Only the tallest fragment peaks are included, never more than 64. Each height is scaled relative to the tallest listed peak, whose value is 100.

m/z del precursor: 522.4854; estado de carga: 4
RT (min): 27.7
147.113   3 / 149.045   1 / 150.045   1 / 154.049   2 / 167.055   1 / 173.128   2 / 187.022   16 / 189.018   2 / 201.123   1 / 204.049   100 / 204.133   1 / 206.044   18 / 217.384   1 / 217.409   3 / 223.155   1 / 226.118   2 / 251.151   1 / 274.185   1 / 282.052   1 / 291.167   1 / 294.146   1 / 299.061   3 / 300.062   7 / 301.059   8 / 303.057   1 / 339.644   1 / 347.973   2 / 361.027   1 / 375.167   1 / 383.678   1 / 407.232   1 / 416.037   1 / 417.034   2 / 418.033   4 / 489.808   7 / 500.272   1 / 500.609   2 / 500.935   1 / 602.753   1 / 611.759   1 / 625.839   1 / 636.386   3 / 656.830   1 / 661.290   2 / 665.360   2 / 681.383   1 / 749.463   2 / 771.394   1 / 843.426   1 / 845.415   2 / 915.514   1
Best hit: HEDANKAVEEMN(-nh3)GKEMSGK (30%)
Precursor neutral mass: 2085.912 Da
Peak identities:
147.113   3 (y1) / 149.045   1 (?) / 150.045   1 (?) / 154.049   2 (?) / 167.055   1 (?) / 173.128   2 (?) / 187.022   16 (?) / 189.018   2 (?) / 201.123   1 (?) / 204.049   100 (?) / 204.133   1 (y2) / 206.044   18 (?) / 217.384   1 (?) / 217.409   3 (?) / 223.155   1 (?) / 226.118   2 (?) / 251.151   1 (?) / 274.185   1 (?) / 282.052   1 (?) / 291.167   1 (y3) / 294.146   1 (?) / 299.061   3 (?) / 300.062   7 (?) / 301.059   8 (?) / 303.057   1 (?) / 339.644   1 (b6-NH3²⁺) / 347.973   2 (?) / 361.027   1 (?) / 375.167   1 (b10³⁺) / 383.678   1 (b7²⁺) / 407.232   1 (?) / 416.037   1 (?) / 417.034   2 (?) / 418.033   4 (?) / 489.808   7 (?) / 500.272   1 (?) / 500.609   2 (?) / 500.935   1 (?) / 602.753   1 (y11-H2O²⁺) / 611.759   1 (y11²⁺) / 625.839   1 (?) / 636.386   3 (?) / 656.830   1 (?) / 661.290   2 (y12²⁺) / 665.360   2 (?) / 681.383   1 (?) / 749.463   2 (?) / 771.394   1 (?) / 843.426   1 (?) / 845.415   2 (?) / 915.514   1 (?)

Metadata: Sampled organism(s): Mus musculus. Sample details: strain: NRAS-mutated mouse melanoma cells; material: cultured melanoma cells; medium: HAM F-12 with 10% fetal bovine serum; extract: anti-ARAF immunoprecipitation, on-bead tryptic digest. The enzyme used for digestion was trypsin. Mass spectrometer Q Exactive HF-X, fragmentation HCD.